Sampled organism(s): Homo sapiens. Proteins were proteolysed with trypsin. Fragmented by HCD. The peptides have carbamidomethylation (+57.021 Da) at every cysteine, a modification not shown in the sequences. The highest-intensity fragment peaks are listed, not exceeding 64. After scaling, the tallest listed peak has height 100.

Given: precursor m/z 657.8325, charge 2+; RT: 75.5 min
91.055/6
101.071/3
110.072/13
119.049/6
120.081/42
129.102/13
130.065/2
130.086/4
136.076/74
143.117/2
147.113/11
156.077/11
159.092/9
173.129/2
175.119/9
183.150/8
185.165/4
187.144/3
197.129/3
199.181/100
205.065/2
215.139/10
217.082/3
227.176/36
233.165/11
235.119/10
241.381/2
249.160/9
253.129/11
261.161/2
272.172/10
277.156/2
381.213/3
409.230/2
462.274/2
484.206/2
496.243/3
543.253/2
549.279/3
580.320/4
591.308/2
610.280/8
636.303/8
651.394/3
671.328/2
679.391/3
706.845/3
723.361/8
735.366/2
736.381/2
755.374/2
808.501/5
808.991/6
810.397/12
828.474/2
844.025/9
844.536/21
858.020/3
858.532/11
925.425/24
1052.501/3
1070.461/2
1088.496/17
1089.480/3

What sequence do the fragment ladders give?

At charge 2+, a precursor m/z of 657.8325 gives a neutral mass of 1313.650 Da.

y ladder, read from the C-terminal end, beginning with water plus a proton (19.018):
y1 147.113: +128.095 = K
y3 381.213: +234.100 = a gap (could be A + Y, or F + S, or H + P, in either order)
y4 496.243: +115.030 = D
y5 610.280: +114.037 = N
y6 723.361: +113.081 = L/I
y7 810.397: +87.036 = S
y8 925.425: +115.028 = tentatively D
y9 1088.496: +163.071 = Y
Last y ion to MH+: 226.16 = tentatively L/I + L/I

That gives [226.16]Y[115.028]SLND[234.100]K; these steps do not settle the rest. Any L could be I.

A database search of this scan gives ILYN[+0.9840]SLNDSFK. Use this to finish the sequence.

226.16 Da is IL, whose residues add up to 226.168.
115.028 Da is N[+0.9840], whose residues add up to 115.027.
234.100 Da is SF, whose residues add up to 234.100.
The whole peptide comes to 1313.650 Da, against 1313.650 measured.

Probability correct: 99%
Peaks accounted for: 120.081 (immonium F) | 129.102 (y1-H2O) | 130.086 (y1-NH3) | 136.076 (immonium Y) | 147.113 (y1) | 199.181 (a2) | 227.176 (b2) | 277.156 (y2-NH3) | 381.213 (y3) | 496.243 (y4) | 610.280 (y5) | 723.361 (y6) | 810.397 (y7) | 925.425 (y8) | 1088.496 (y9)